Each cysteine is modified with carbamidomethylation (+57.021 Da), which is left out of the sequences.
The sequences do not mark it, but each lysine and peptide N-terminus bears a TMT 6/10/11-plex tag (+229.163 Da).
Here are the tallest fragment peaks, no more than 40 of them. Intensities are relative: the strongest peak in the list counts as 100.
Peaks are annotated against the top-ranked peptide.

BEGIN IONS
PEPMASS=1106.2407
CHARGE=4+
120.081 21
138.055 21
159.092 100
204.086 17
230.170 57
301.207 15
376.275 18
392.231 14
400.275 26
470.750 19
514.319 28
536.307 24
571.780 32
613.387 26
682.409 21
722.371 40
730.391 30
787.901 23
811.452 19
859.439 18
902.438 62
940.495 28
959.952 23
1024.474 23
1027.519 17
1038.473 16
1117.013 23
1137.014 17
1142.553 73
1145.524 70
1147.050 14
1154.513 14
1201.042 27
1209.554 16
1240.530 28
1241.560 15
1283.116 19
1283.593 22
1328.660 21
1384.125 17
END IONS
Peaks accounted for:
120.081  imm F
159.092  imm W
230.170  cleaved tag
301.207  b1
376.275  y1
400.275  b2
514.319  b3
536.307  y2
613.387  b4
682.409  b5-H3PO4
722.371  y4
730.391  y8++
787.901  y9++
811.452  b6-H3PO4
902.438  y12++
940.495  b7-H3PO4
959.952  y13++
1024.474  y14++
1027.519  b8-H3PO4
1038.473  b7
1117.013  y16++
1137.014  y17-NH3++
1142.553  b9-H3PO4
1145.524  y17++
1201.042  y18-NH3++
1209.554  y18++
1240.530  b9
Proposed peptide: AVNVS(ph)EESDWTENSFQGGQEDGGDDKENHGECK (confident, 99%)
Modifications: phosphorylation on S5; Formula: C171[13C]12H277N47[15N]3O73PS; Explained intensity: 78%; Bonds covered: 17 of 32; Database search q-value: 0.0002; Protein: Protein phosphatase 1E (Ppm1e, Q80Z30); Observed mass: 4420.934 Da

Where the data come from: The sample was prepared from Rattus norvegicus. Sample conditions: strain: INS-1E; material: cell lysate; medium: Krebs-Ringer bicarbonate HEPES buffer; extract: TiO2 phosphopeptide-enriched; multiplexed conditions: high glucose 16.7 mM and low glucose 2.5 mM at 5, 30 and 60 min. The digesting enzyme was trypsin. Mass spectrometer: LTQ Orbitrap Elite.